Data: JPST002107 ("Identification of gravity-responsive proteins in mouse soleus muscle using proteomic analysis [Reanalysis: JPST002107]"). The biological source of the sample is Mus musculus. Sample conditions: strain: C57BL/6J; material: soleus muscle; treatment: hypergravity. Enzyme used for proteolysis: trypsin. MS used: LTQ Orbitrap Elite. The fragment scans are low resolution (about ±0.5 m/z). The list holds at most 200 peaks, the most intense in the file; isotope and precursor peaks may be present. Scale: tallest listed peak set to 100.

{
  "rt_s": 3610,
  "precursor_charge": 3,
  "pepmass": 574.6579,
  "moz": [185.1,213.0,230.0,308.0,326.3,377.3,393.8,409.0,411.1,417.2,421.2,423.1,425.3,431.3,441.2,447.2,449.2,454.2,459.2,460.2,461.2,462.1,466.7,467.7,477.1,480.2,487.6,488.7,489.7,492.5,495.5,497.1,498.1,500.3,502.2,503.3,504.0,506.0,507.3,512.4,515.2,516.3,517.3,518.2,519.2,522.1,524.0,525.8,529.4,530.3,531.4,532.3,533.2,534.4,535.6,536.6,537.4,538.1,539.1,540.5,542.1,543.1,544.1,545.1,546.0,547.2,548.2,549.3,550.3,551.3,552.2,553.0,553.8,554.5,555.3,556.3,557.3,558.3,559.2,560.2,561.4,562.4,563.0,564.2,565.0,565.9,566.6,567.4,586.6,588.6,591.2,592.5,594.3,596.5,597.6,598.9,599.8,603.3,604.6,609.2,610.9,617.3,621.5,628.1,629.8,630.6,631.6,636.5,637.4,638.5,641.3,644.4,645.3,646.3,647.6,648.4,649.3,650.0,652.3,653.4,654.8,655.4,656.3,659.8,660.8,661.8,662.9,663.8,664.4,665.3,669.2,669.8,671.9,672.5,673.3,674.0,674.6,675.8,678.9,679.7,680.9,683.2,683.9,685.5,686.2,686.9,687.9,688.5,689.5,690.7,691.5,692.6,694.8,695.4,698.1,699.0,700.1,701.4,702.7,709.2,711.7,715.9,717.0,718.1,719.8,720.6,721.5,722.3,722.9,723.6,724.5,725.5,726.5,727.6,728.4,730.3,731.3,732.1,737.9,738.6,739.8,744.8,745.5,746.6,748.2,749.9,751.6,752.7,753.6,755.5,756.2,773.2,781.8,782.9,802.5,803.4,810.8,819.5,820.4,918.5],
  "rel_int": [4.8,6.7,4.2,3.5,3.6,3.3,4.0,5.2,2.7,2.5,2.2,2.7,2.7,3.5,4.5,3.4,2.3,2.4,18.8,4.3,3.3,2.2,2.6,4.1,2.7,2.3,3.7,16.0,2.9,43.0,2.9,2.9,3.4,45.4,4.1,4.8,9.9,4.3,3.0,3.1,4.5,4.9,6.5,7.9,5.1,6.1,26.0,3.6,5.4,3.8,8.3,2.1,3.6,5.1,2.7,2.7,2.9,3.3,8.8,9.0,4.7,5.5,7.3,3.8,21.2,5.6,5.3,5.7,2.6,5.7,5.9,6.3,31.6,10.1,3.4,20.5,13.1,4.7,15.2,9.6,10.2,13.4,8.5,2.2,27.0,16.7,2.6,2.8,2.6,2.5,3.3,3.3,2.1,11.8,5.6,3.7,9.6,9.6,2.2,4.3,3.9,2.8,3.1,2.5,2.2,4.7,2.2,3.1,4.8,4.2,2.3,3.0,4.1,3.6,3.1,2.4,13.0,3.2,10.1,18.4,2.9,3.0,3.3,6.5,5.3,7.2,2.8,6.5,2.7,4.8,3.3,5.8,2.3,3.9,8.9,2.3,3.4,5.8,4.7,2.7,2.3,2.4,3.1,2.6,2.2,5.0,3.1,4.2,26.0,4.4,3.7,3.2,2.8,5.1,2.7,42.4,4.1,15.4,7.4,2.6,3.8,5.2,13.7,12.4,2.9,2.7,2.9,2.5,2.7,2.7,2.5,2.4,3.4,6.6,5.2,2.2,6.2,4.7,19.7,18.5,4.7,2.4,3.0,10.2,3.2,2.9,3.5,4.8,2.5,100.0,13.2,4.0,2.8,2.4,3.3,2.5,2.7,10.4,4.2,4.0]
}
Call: VIIVVKD[Carbamidomethyl]GPGFYTTR (confidence 0.40); alternatively VIIVVK[Carbamidomethyl]DGPGFYTTR (confidence 0.30)
The peaks do not settle the modification site.
Fragment annotation (top candidate): 540.5: y4, 599.8: y10++, 649.3: y11++, 699.0: y12++, 755.5: y13++, 326.3: b3, 425.3: b4, 652.3: b6, 673.3: b12++, 746.6: y13-H2O++